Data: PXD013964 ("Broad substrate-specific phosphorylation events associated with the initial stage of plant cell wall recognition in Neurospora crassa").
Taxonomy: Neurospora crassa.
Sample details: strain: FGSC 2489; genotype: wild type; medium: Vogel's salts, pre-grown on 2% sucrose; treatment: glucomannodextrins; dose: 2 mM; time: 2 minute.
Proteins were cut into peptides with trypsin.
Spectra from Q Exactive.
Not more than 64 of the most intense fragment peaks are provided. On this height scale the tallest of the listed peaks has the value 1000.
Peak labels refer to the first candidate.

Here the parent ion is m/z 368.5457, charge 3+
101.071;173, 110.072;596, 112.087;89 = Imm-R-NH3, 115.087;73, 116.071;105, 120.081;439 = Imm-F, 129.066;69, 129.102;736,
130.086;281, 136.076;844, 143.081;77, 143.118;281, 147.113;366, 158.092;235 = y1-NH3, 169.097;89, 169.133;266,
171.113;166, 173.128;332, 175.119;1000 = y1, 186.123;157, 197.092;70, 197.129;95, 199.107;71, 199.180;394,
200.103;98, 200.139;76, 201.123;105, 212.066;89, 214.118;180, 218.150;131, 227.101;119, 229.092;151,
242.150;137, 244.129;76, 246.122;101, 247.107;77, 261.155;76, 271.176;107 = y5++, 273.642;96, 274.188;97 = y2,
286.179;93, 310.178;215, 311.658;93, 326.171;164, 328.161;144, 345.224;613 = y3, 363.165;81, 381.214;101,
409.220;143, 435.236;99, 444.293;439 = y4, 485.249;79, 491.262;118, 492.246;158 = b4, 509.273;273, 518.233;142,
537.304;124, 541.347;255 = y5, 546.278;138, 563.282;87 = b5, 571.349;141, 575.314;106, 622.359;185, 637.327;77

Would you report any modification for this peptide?
No modification to report.

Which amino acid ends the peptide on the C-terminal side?
Arginine, R.

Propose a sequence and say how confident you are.
FKDTAPVAVR
P(correct): 99%

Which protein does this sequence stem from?
Actin binding protein (NCU10073, Q7S016), residues 489 to 498.

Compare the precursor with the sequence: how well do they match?
The theoretical m/z is 368.5451, which gives an error of +1.6 ppm.

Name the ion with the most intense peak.
The signal at m/z 175.119 corresponds to y1, namely the last residue (R), charge 1+.